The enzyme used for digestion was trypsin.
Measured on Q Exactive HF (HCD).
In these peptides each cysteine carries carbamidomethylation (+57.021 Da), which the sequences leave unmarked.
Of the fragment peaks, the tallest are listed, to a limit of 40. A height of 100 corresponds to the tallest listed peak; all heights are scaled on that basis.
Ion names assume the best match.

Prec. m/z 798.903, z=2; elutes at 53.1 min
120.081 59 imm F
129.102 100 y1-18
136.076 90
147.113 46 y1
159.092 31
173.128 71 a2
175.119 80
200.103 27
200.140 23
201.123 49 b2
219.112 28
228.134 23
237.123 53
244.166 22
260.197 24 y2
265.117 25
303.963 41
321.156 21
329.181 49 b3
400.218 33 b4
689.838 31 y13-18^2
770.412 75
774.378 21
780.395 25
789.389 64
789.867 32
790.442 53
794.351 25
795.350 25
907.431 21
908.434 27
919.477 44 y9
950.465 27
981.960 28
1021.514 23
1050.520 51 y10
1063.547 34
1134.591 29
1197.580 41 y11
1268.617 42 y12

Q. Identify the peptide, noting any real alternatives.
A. TVQAFMEGSASEVLK (99%)

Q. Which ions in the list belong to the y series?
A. y1, y2, y9, y10, y11 and y12.